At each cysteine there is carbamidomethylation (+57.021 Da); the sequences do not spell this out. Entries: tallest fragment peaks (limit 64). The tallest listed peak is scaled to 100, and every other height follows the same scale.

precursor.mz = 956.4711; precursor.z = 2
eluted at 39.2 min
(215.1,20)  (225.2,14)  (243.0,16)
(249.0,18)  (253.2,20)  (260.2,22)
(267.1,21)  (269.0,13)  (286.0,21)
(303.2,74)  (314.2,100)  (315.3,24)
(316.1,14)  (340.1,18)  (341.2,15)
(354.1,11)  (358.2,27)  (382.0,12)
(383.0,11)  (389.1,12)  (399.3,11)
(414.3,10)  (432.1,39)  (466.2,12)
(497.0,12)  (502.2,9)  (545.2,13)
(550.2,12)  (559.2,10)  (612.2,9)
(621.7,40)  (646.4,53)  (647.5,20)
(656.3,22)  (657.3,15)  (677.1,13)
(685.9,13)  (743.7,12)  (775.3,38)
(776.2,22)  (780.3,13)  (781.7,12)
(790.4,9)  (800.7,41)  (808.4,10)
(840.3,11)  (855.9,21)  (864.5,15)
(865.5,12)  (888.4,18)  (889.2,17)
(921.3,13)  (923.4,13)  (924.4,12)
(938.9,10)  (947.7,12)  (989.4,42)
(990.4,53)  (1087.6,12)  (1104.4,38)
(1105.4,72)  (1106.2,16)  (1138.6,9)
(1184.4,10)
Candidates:
#1 AIEIDEHDTLETIEQR	confident
Mods: none
Molecular formula: C80H130N22O32
Monoisotopic mass: 1910.9222 Da
Source protein: Phosphoribosylglycinamide formyltransferase (purN, P12040)
Protein positions: 154-169
Peak assignments:
303.2 → y2
432.1 → y3
545.2 → y4
646.4 → y5
775.3 → y6
888.4 → y7
989.4 → y8
1104.4 → y9
621.7 → y10²⁺
685.9 → y11²⁺
864.5 → y14²⁺
314.2 → b3
808.4 → b7
923.4 → b8
790.4 → b7-H2O
399.3 → a4
780.3 → a7
286.0 → a3 or y2-NH3
947.7 → p-H2O²⁺
647.5 → y5+i
776.2 → y6+i

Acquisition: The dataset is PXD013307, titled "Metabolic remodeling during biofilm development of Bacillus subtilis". organism=Bacillus subtilis subsp. subtilis NCIB 3610 = ATCC 6051 = DSM 10. Protein digestion was performed with trypsin. Peptide fragmentation: HCD. Expect fragment mass errors of up to 0.5 m/z.